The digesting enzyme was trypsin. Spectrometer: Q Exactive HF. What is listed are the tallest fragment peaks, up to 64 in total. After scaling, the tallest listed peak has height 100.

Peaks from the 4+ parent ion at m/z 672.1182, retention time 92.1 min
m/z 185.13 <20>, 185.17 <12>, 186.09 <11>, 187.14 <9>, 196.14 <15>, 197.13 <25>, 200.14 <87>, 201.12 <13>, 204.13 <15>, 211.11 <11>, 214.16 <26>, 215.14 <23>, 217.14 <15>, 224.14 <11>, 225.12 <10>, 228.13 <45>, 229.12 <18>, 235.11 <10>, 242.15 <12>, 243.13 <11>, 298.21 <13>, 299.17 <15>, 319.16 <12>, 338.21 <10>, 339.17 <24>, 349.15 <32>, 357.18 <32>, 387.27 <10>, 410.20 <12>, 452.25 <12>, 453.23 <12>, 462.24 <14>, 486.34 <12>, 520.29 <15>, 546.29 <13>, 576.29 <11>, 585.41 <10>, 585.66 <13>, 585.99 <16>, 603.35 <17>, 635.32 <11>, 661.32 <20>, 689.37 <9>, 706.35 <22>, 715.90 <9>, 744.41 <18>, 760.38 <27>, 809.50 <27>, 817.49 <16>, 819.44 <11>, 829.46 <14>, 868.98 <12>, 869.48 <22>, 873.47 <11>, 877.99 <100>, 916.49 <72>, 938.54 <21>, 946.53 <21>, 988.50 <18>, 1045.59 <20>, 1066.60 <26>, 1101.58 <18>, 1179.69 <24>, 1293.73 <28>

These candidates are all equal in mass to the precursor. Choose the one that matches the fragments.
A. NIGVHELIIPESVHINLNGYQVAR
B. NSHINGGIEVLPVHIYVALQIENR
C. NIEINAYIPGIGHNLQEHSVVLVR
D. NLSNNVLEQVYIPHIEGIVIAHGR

C fits best. Matched b and y ion counts: 1 for A, 0 for B, 15 for C and 1 for D.

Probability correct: 99%
Annotated peaks: 186.09 (internal NA) | 200.14 (a2) | 211.11 (b2-17) | 214.16 (internal LQ-28) | 215.14 (internal IE-28) | 225.12 (internal IE-18) | 228.13 (b2) | 235.11 (internal AY) | 242.15 (internal LQ) | 243.13 (internal IE) | 299.17 (internal INA) | 339.17 (b3-18) | 349.15 (internal NAY) | 357.18 (b3) | 387.27 (y3) | 452.25 (b4-18) | 453.23 (b4-17) | 462.24 (internal PGIGH) | 486.34 (y4) | 576.29 (internal PGIGHN) | 585.41 (y5) | 585.66 (y16^3) | 585.99 (y16^3 13C) | 715.90 (y12^2) | 744.41 (y13^2) | 809.50 (y7) | 829.46 (y15^2) | 868.98 (y16-18^2) | 869.48 (y16-17^2) | 877.99 (y16^2) | 938.54 (y8) | 1066.60 (y9) | 1179.69 (y10) | 1293.73 (y11)